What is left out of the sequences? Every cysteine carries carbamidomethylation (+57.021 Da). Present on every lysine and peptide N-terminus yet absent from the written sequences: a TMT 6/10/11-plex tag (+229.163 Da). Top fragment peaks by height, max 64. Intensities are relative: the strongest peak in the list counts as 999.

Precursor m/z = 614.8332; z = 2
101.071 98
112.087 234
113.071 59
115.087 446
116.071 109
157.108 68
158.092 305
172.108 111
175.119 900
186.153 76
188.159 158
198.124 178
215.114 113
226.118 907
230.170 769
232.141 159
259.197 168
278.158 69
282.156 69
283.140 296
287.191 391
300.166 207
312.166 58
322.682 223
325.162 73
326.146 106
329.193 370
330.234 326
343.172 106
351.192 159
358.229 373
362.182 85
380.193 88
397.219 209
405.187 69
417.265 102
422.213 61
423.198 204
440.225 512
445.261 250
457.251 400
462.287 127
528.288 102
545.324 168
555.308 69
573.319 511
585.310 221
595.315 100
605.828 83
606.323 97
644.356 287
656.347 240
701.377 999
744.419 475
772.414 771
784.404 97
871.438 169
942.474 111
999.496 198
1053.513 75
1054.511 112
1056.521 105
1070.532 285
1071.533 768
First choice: GASQAGAPQGR
ID confidence: very strong, 99%
Molecular formula: C47[13C]4H86N17[15N]O17
Theoretical neutral mass: 1227.6523 Da
Error: -0.4 ppm
Explained intensity: 70%
Bond coverage: 9 of 10
Organism: Homo sapiens
Neutral mass: 1227.652 Da
Peak annotations: y1 175.119, y2 232.141, y4 457.251, y5 528.288, y6 585.310, y7 656.347, y8 784.404, y9 871.438, y10 942.474, b1 287.191, b2 358.229, b3 445.261, b4 573.319, b5 644.356, b6 701.377, b7 772.414, y1-H2O 157.108, y1-NH3 158.092, y2-NH3 215.114, y3-NH3 343.172, y4-NH3 440.225, b4-H2O 555.308, a1 259.197, a2 330.234, a3 417.265, a4 545.324, a7 744.419, precursor-H2O++ 605.828, precursor-NH3++ 606.323, int. PQ-CO 198.124, int. PQ 226.118, int. PQG 283.140, imm Q 101.071, imm R-NH3 112.087, tag ion 230.170

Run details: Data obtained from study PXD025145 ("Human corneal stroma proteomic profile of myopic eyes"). Organism: Homo sapiens. Conditions of this sample: run type: fraction series; material: corneal stroma tissue (surgical lenticule); clinical group: myopia; tmt channels: low myopia (3 pools) and high myopia (3 pools); fraction: fraction 2. Cleaved with trypsin. Instrument: Q Exactive; fragmentation: HCD.